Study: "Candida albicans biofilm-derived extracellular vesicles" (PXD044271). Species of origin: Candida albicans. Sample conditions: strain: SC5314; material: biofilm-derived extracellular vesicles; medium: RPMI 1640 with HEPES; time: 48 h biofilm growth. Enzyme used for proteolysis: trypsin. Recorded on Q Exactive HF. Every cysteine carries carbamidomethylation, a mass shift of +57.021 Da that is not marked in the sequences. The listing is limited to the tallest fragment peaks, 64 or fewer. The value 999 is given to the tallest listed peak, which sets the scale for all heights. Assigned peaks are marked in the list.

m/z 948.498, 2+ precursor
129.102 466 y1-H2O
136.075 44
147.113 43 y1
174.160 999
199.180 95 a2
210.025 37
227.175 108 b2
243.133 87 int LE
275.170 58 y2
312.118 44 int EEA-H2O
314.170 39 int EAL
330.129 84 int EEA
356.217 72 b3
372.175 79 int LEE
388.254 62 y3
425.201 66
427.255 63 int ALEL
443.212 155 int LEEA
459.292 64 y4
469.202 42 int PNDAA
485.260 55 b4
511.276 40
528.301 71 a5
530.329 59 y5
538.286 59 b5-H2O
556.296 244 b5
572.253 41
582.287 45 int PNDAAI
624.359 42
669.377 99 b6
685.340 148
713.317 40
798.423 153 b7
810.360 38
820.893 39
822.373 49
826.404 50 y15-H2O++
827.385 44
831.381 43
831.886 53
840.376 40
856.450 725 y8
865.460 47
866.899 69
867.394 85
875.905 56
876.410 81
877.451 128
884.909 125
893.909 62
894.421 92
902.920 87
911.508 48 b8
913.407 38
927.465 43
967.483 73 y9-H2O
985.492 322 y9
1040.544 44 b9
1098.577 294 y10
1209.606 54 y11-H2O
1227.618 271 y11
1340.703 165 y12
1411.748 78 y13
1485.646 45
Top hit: ILEEALELEPNDAAIQK
Confidence: 99%
Modified residues: none; Molecular formula: C83H138N20O30; Monoisotopic mass: 1894.9888 Da; Intensity explained: 62%; Bond coverage: 13 of 16; Protein match: Peptidyl-prolyl cis-trans isomerase D (CPR6, Q5ACI8); Neutral mass: 1894.981 Da; Order not shown by the fragments: P10-D12